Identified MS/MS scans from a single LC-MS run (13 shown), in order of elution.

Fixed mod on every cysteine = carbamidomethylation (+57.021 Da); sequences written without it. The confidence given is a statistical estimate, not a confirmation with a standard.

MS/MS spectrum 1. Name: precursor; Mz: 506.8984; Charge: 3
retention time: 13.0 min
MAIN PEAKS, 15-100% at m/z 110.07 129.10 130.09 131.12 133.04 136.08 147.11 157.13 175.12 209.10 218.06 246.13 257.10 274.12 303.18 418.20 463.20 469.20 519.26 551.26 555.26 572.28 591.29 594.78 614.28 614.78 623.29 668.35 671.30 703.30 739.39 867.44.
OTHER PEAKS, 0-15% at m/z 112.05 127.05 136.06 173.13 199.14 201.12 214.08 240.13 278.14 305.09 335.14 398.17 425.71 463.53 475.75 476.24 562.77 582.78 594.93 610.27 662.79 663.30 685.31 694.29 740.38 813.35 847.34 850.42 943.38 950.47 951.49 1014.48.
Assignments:
  110.07 imm(H)
  133.04 imm(C(cam))
  175.12 y(1)
  218.06 int CG
  246.13 a(2)
  274.12 b(2)
  278.14 y(5)++
  303.18 y(3)
  305.09 int CGS
  418.20 y(4)
  425.71 y(8)-NH3++
  469.20 y(13)+++
  555.26 y(5)
  562.77 y(11)-CH4SO++
  591.29 y(12)-CH4SO++
  594.78 y(11)++
  614.28 y(12)-H2O++
  614.78 y(12)-NH3++
  623.29 y(12)++
  668.35 y(6)
  671.30 y(13)-CH4SO++
  694.29 y(13)-H2O++
  703.30 y(13)++
  739.39 y(7)
  740.38 y(7) iso1
  850.42 y(8)-NH3
  867.44 y(8)
  950.47 y(9)-CH4SO
  1014.48 y(9)
Assignment: LCGSSM(ox)QALHDGAR
How sure: confident

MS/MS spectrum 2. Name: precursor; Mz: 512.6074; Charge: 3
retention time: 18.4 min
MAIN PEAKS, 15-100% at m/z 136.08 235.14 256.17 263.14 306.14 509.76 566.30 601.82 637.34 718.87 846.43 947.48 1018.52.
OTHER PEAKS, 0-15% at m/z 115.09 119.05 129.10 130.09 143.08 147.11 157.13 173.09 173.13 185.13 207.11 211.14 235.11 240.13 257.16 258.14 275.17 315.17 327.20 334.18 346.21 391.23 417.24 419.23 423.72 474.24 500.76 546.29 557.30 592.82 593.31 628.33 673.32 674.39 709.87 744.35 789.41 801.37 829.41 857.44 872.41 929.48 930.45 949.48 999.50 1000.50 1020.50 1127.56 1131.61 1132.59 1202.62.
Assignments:
  115.09 int AA-CO
  129.10 y(1)-H2O
  130.09 y(1)-NH3
  136.08 imm(Y)
  143.08 int AA
  147.11 y(1)
  157.13 int AI-CO
  173.09 int AT
  185.13 int AI
  207.11 int YA-CO
  235.11 int YA
  235.14 a(2)
  256.17 int AAI
  257.16 y(2)-H2O
  258.14 y(2)-NH3
  263.14 b(2)
  275.17 y(2)
  306.14 int YAA
  327.20 int AAIA
  334.18 b(3)
  346.21 y(3)
  417.24 y(4)
  419.23 int YAAI
  423.72 y(8)++
  474.24 y(9)++
  500.76 y(10)-H2O++
  509.76 y(10)++
  546.29 y(5)
  557.30 y(11)-H2O++
  566.30 y(11)++
  592.82 y(12)-H2O++
  593.31 y(12)-NH3++
  601.82 y(12)++
  628.33 y(13)-H2O++
  637.34 y(13)++
  709.87 y(14)-H2O++
  718.87 y(14)++
  789.41 y(7)
  829.41 y(8)-NH3
  846.43 y(8)
  930.45 y(9)-NH3
  947.48 y(9)
  1000.50 y(10)-H2O
  1018.52 y(10)
Assignment: VYAAIATGDKEAAQK
How sure: confident

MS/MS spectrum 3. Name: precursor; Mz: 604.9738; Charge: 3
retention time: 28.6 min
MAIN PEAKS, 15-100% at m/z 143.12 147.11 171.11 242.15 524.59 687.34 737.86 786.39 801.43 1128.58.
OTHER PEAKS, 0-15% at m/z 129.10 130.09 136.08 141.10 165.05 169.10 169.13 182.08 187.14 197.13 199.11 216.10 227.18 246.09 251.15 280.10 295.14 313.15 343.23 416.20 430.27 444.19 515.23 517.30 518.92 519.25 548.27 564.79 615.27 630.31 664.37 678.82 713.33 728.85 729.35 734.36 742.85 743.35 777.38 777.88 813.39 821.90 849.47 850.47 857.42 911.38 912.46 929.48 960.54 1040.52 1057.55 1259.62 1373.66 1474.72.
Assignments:
  129.10 y(1)-H2O
  130.09 y(1)-NH3
  141.10 int AP-CO
  143.12 a(2)
  147.11 y(1)
  169.10 int AP
  169.13 int PV-CO
  171.11 b(2)
  197.13 int PV
  199.11 int PT
  216.10 int TN
  242.15 b(3)
  246.09 int NM
  295.14 int PTN-H2O
  313.15 int PTN
  343.23 y(3)
  430.27 y(4)
  444.19 int PTNM
  515.23 int PTNMA
  517.30 y(5)
  524.59 y(14)+++
  548.27 y(15)+++
  564.79 y(10)++
  630.31 y(11)++
  664.37 y(6)
  678.82 y(12)-NH3++
  687.34 y(12)++
  728.85 y(13)-H2O++
  729.35 y(13)-NH3++
  737.86 y(13)++
  777.38 y(14)-H2O++
  777.88 y(14)-NH3++
  786.39 y(14)++
  801.43 y(7)
  813.39 y(15)-NH3++
  821.90 y(15)++
  857.42 y(16)++
  912.46 y(8)-NH3
  1040.52 y(9)-NH3
  1057.55 y(9)
  1128.58 y(10)
  1259.62 y(11)
  1373.66 y(12)
  1474.72 y(13)
Assignment: VAAPTNMAQQHFSSPVK
How sure: confident

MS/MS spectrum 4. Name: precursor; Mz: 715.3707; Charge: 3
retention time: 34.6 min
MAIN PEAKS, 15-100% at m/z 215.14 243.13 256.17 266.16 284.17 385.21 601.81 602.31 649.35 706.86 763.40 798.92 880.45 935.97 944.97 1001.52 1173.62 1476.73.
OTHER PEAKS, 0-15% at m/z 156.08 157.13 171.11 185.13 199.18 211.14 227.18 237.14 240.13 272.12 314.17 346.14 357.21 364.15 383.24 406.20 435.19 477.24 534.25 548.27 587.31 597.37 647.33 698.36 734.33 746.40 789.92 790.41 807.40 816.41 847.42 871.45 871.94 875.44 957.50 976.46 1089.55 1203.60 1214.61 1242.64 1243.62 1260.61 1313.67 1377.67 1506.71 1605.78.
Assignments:
  157.13 int AI-CO
  185.13 int AI
  215.14 int TL
  237.14 int VH
  243.13 int IE
  256.17 b(3)
  266.16 y(2)-H2O
  284.17 y(2)
  314.17 int AIE
  346.14 int EYA-H2O
  357.21 a(4)
  364.15 int EYA
  383.24 y(3)
  385.21 b(4)
  406.20 int IEY
  477.24 int AIEY
  548.27 b(5)
  597.37 y(5)
  649.35 y(11)++
  706.86 y(12)++
  763.40 y(13)++
  789.92 y(14)-H2O++
  790.41 y(14)-NH3++
  798.92 y(14)++
  847.42 b(8)
  871.45 y(15)-H2O++
  871.94 y(15)-NH3++
  880.45 y(15)++
  935.97 y(16)-H2O++
  944.97 y(16)++
  1001.52 y(17)++
Assignment: AAIEYAIDNDRESVTLVHK
How sure: confident
Looks chimeric with: LLEQAEVICQAR/2 at m/z 715.37, with b(2) 227.18, y(4) 534.25, y(5) 647.33, y(6) 746.40, y(7) 875.44, y(10) 1203.60

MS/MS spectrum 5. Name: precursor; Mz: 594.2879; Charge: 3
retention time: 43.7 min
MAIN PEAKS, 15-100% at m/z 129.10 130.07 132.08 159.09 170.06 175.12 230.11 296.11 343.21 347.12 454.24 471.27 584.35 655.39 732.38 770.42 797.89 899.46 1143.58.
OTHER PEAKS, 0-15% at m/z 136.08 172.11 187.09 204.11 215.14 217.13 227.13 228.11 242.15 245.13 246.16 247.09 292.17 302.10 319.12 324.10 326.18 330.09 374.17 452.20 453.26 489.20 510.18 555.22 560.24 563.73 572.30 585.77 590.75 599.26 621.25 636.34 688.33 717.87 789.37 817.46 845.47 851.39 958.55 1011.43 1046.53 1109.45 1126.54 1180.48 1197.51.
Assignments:
  136.08 imm(Y)
  159.09 imm(W)
  172.11 y(3)++
  175.12 y(1)
  217.13 int PF-CO
  242.15 int IQ
  245.13 int PF
  246.16 y(2)
  292.17 int YK
  296.11 int CY-CO
  319.12 a(2)
  324.10 int CY
  326.18 y(3)-NH3
  343.21 y(3)
  347.12 b(2)
  374.17 int PFE
  452.20 int CYK
  453.26 y(4)-H2O
  454.24 y(4)-NH3
  471.27 y(4)
  489.20 int PFED
  510.18 b(3)
  555.22 b(8)-NH3++
  560.24 int PFEDA
  563.73 b(8)++
  572.30 y(10)++
  584.35 y(5)
  590.75 b(9)-NH3++
  599.26 b(9)++
  621.25 b(4)-NH3
  636.34 y(11)++
  655.39 y(6)
  717.87 y(12)++
  770.42 y(7)
  789.37 y(13)-NH3++
  797.89 y(13)++
  899.46 y(8)
  1046.53 y(9)
  1109.45 b(8)-NH3
  1143.58 y(10)
  1180.48 b(9)-NH3
  1197.51 b(9)
Assignment: WCYKPFEDAIQPAR
How sure: confident

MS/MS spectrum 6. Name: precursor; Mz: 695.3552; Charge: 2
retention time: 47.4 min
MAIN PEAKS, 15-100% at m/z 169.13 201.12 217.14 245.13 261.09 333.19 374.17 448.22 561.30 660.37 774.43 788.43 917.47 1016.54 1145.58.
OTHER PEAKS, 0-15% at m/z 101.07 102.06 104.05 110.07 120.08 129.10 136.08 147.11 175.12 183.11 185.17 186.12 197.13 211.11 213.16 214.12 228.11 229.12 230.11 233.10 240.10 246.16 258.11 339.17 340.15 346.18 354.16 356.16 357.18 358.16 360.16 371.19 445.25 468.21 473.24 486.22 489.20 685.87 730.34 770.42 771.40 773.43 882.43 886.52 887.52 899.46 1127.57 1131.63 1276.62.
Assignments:
  101.07 imm(Q)
  102.06 imm(E)
  104.05 imm(M)
  175.12 y(1)
  185.17 int VI-CO
  201.12 int EV-CO
  211.11 int EV-H2O
  213.16 int VI
  217.14 a(2)
  229.12 int EV
  230.11 int EQ-CO
  233.10 int ME-CO
  240.10 int EQ-H2O
  245.13 b(2)
  246.16 y(2)
  258.11 int EQ
  261.09 int ME
  333.19 y(3)
  339.17 int VEQ-H2O
  340.15 int EVE-H2O
  346.18 a(3)
  356.16 b(3)-H2O
  357.18 int VEQ
  358.16 int EVE
  360.16 int MEV
  374.17 b(3)
  445.25 a(4)
  448.22 y(4)
  473.24 b(4)
  486.22 int EVEQ
  489.20 int MEVE
  561.30 y(5)
  660.37 y(6)
  730.34 b(6)
  770.42 y(7)-H2O
  771.40 y(7)-NH3
  788.43 y(7)
  899.46 y(8)-H2O
  917.47 y(8)
  1016.54 y(9)
  1145.58 y(10)
  1276.62 y(11)
Assignment: LMEVEQVIDSAR
How sure: confident

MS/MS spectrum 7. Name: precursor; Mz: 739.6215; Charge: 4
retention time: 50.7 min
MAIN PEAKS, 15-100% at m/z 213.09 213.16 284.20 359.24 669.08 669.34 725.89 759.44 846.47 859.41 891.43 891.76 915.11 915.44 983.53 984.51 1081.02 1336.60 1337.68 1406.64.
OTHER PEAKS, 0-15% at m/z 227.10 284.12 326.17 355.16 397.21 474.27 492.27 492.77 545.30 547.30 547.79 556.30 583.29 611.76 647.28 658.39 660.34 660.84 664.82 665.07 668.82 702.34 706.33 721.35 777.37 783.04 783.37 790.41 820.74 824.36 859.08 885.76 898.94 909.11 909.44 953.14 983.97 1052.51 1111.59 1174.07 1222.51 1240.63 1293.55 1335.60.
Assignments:
  213.09 int PD
  213.16 b(2)
  227.10 int PE
  284.12 int APD
  284.20 b(3)
  326.17 int PDL
  355.16 int PEQ
  359.24 y(3)
  397.21 int IAPD
  474.27 y(4)
  492.27 y(9)++
  492.77 y(9)++ iso1
  545.30 y(5)
  547.30 y(10)-H2O++
  556.30 y(10)++
  658.39 y(6)
  660.34 y(12)-H2O++
  660.84 y(12)-NH3++
  668.82 y(24)++++
  669.08 y(24)++++ iso1
  669.34 y(12)++
  706.33 int PDLWGH
  725.89 y(13)++
  759.44 y(7)
  783.04 y(21)+++
  783.37 y(21)+++ iso1
  790.41 y(14)++
  820.74 y(22)+++
  846.47 y(8)
  859.08 y(23)+++
  859.41 y(23)+++ iso1
  891.43 y(24)+++
  891.76 y(24)+++ iso1
  915.11 y(25)+++
  915.44 y(25)+++ iso1
  983.53 y(9)
  983.97 y(18)++
  1052.51 y(19)++
  1081.02 y(20)++
  1111.59 y(10)
  1174.07 y(21)++
  1240.63 y(11)
  1337.68 y(12)
Assignment: VIAPDLWGHGNSEELPEQHSTLADLAR
How sure: confident

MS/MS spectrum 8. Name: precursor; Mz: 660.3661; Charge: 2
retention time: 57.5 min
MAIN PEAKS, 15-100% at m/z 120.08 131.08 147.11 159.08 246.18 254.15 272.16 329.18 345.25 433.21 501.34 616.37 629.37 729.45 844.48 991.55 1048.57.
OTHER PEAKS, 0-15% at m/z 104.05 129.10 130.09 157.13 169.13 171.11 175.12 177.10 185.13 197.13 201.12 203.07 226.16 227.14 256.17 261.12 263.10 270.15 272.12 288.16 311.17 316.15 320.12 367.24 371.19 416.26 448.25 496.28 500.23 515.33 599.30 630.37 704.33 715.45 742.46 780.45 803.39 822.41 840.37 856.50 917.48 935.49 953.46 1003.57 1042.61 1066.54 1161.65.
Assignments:
  120.08 imm(F)
  129.10 y(1)-H2O
  130.09 y(1)-NH3
  131.08 a(2)
  147.11 y(1)
  157.13 int AL-CO
  159.08 b(2)
  171.11 int LG
  185.13 int AL
  246.18 y(2)
  254.15 b(3)-H2O
  256.17 int GVV
  263.10 int FD
  272.12 int DGV
  272.16 b(3)
  311.17 b(4)-H2O
  320.12 int GFD
  329.18 b(4)
  345.25 y(3)
  371.19 int DGVV
  433.21 int LGFD
  496.28 y(9)++
  501.34 y(5)
  616.37 y(6)
  729.45 y(7)
  844.48 y(8)
  991.55 y(9)
  1048.57 y(10)
  1161.65 y(11)
Assignment: SALGFDIDGVVVK
How sure: confident
Looks chimeric with: SDLFNINAGIVR/2 at m/z 659.86, with y(1) 175.12, b(2) 203.07, b(3) 316.15, y(5) 515.33, y(6) 629.37, y(7) 742.46, y(8) 856.50, y(9) 1003.57

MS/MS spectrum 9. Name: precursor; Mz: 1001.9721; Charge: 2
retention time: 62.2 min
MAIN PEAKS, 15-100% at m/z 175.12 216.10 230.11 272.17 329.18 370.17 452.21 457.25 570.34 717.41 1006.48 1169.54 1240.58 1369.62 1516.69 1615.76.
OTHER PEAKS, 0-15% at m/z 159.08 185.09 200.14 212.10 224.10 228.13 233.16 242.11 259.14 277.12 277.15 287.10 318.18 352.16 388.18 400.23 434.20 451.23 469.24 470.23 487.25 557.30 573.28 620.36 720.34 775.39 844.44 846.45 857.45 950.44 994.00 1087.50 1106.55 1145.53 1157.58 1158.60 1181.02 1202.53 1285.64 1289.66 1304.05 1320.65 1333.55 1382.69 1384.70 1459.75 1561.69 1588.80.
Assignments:
  159.08 b(2)
  175.12 y(1)
  200.14 int QV-CO
  212.10 int TQ-H2O
  228.13 int QV
  230.11 int TQ
  242.11 b(3)-H2O
  272.17 y(2)
  277.12 int FE
  318.18 int FLG
  329.18 int TQV
  370.17 b(4)-H2O
  388.18 b(4)
  400.23 y(3)
  457.25 y(4)
  469.24 b(5)-H2O
  470.23 b(5)-NH3
  487.25 b(5)
  570.34 y(5)
  717.41 y(6)
  846.45 y(7)
  1006.48 y(8)
  1169.54 y(9)
  1240.58 y(10)
  1369.62 y(11)
  1516.69 y(12)
  1615.76 y(13)
Assignment: GTTQVFEAYCEFLGQPR
How sure: confident

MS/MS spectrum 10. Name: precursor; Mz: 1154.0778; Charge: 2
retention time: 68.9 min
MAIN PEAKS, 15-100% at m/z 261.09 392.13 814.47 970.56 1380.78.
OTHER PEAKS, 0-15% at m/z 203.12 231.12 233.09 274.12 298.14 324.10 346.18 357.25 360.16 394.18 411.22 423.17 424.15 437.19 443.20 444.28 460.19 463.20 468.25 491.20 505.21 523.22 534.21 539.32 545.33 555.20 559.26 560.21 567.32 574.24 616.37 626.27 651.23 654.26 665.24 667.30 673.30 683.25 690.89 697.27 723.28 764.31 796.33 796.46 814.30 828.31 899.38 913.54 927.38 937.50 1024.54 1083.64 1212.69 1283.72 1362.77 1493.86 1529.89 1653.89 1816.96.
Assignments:
  203.12 int MV-CO
  231.12 int MV
  233.09 a(2)
  261.09 b(2)
  274.12 int CL
  298.14 int PAE
  324.10 int YC
  357.25 y(3)
  360.16 int EMV
  392.13 b(3)
  394.18 int MVY
  411.22 int LPAE
  423.17 int VYC
  437.19 int YCL
  444.28 y(4)
  463.20 a(4)
  468.25 int PAELG
  491.20 b(4)
  523.22 int EMVY
  545.33 y(5)
  567.32 int PAELGV
  616.37 y(6)
  626.27 a(5)
  654.26 b(5)
  690.89 y(14)++
  796.46 y(8)-H2O
  814.30 b(6)
  814.47 y(8)
  899.38 a(7)
  913.54 y(9)
  927.38 b(7)
  970.56 y(10)
  1083.64 y(11)
  1212.69 y(12)
  1283.72 y(13)
  1362.77 y(14)-H2O
  1380.78 y(14)
  1493.86 y(15)
  1653.89 y(16)
  1816.96 y(17)
Assignment: MEMVYCLPAELGVPTATSPLK
How sure: confident

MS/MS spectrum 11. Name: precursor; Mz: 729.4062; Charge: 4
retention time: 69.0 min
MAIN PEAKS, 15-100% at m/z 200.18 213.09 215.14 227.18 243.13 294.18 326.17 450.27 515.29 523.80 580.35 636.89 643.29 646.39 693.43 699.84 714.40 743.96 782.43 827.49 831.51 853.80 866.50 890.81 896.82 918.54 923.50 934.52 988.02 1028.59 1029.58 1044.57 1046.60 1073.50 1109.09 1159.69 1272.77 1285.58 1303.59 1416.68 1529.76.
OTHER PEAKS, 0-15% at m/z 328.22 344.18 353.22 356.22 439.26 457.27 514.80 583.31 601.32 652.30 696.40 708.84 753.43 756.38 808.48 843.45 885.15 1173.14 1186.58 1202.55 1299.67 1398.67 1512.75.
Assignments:
  215.14 int TL
  227.18 b(2)
  243.13 int IE
  294.18 y(2)
  326.17 int IET-H2O
  328.22 a(3)
  344.18 int IET
  353.22 int PVGV
  356.22 b(3)
  439.26 b(4)-H2O
  450.27 y(4)
  457.27 b(4)
  514.80 y(10)-H2O++
  515.29 y(10)-NH3++
  523.80 y(10)++
  580.35 y(11)++
  636.89 y(12)++
  646.39 y(6)
  693.43 y(13)++
  743.96 y(14)++
  756.38 b(13)-H2O++
  782.43 y(21)+++
  808.48 y(15)++
  827.49 b(7)
  831.51 y(8)
  853.80 y(23)+++
  896.82 y(24)+++
  918.54 y(9)
  923.50 y(17)++
  934.52 y(25)+++
  988.02 y(18)++
  1028.59 y(10)-H2O
  1029.58 y(10)-NH3
  1044.57 y(19)++
  1046.60 y(10)
  1109.09 y(20)++
  1159.69 y(11)
  1173.14 y(21)++
  1272.77 y(12)
  1299.67 b(11)
  1529.76 b(13)
Assignment: IIETLKELEDDETLLIQSGKPVGVFK
How sure: confident

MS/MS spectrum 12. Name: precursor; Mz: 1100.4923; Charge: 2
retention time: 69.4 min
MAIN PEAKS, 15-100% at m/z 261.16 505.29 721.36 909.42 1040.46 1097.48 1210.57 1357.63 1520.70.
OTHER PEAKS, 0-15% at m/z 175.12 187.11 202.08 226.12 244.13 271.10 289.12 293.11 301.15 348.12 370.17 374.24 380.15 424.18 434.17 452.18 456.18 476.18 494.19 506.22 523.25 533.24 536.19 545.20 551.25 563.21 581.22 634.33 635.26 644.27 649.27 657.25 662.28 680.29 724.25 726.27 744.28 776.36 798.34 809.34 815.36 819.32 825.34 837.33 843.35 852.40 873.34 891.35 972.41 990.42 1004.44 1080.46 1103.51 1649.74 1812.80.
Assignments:
  187.11 b(2)
  202.08 int SGG
  226.12 b(3)-H2O
  244.13 b(3)
  261.16 y(2)
  289.12 int SGGS
  293.11 int YE
  301.15 b(4)
  348.12 int MSE
  370.17 b(5)-H2O
  374.24 y(3)
  380.15 int SYE
  456.18 int YEY
  505.29 y(4)
  523.25 a(6)
  533.24 b(6)-H2O
  551.25 b(6)
  634.33 y(5)
  662.28 b(7)-H2O
  680.29 b(7)
  721.36 y(6)
  815.36 a(8)
  843.35 b(8)
  852.40 y(7)
  909.42 y(8)
  972.41 b(9)-H2O
  990.42 b(9)
  1040.46 y(9)
  1080.46 y(10)-NH3
  1097.48 y(10)
  1103.51 b(10)
  1210.57 y(11)
  1357.63 y(12)
  1520.70 y(13)
  1649.74 y(14)
  1812.80 y(15)
Assignment: VSGGSYEYFIGMGMSEMINK
How sure: confident

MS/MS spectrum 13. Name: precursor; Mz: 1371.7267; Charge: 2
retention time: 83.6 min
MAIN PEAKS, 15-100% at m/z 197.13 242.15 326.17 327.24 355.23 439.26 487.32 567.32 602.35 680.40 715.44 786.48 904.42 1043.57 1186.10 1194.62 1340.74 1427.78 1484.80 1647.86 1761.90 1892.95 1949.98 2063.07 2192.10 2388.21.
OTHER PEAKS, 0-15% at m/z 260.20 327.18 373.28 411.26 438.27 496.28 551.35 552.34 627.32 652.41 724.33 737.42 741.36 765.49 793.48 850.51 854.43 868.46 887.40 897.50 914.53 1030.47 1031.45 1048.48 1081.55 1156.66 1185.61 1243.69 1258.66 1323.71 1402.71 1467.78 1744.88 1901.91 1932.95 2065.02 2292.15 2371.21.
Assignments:
  197.13 int PV
  242.15 b(3)
  260.20 y(2)
  326.17 int PVE
  327.24 a(4)
  355.23 b(4)
  373.28 y(3)
  439.26 int IPVE
  487.32 y(4)
  496.28 int PVELG
  602.35 y(5)
  627.32 int PVELGM
  652.41 a(7)
  680.40 b(7)
  715.44 y(6)
  765.49 a(8)
  786.48 y(7)
  793.48 b(8)
  850.51 b(9)
  897.50 y(8)-NH3
  914.53 y(8)
  1043.57 y(9)
  1156.66 y(10)
  1185.61 y(22)-H2O++
  1186.10 y(22)-NH3++
  1194.62 y(22)++
  1243.69 y(11)
  1258.66 b(12)
  1323.71 y(12)-NH3
  1340.74 y(12)
  1402.71 b(14)
  1427.78 y(13)
  1467.78 y(14)-NH3
  1484.80 y(14)
  1647.86 y(15)
  1744.88 y(16)-NH3
  1761.90 y(16)
  1892.95 y(17)
  1932.95 y(18)-NH3
  1949.98 y(18)
  2063.07 y(19)
  2192.10 y(20)
  2371.21 y(22)-NH3
  2388.21 y(22)
Assignment: LAGIPVELGMNYGSPSLEQAIDNLLK
How sure: confident

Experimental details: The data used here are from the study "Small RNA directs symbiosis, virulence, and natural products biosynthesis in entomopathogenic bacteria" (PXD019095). Sample species: Photorhabdus laumondii. Digestion enzyme: trypsin. Mass spectrometer used: Q Exactive.